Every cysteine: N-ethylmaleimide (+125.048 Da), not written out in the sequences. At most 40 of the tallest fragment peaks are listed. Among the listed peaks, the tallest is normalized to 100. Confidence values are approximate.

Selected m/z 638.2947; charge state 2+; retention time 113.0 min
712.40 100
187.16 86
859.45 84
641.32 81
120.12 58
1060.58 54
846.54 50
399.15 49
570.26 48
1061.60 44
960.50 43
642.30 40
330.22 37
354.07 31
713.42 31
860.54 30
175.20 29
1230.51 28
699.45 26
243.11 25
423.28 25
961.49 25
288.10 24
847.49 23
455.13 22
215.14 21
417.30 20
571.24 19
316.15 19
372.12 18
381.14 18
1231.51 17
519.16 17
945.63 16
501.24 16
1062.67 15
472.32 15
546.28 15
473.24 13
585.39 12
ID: CSTFAAFFTR
Chance of being right: 99%
Elemental formula: C59H82N14O16S
Explained intensity: 55%
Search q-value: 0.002
Peptide ends: one end was not made by the enzyme
Fragment annotation: 120.12 is immonium F; 175.20 is y1; 288.10 is a2; 316.15 is b2; 399.15 is b3-H2O; 417.30 is b3; 423.28 is y3; 546.28 is b4-H2O; 570.26 is y4; 571.24 is y4 M+1; 641.32 is y5; 642.30 is y5 M+1; 712.40 is y6; 713.42 is y6 M+1; 859.45 is y7; 860.54 is y7 M+1; 960.50 is y8; 961.49 is y8 M+1

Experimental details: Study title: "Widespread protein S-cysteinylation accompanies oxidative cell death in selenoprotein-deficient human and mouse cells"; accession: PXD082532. The study's record names Homo sapiens and Mus musculus. In situ TCA precipitation, lysis with NEM thiol blocking, acetone re-precipitation, in-gel trypsin digestion; C18 nanoLC 130-min gradient, Orbitrap Fusion Lumos with FAIMS (-40/-55/-70 V), DDA with HCD and ion-trap MS2. The sample: extract: in-gel tryptic digest. Digestion of the proteins employed trypsin. Instrument: Orbitrap Fusion Lumos; fragmentation: HCD. Fragment masses are of low resolution, good to about 0.5 m/z.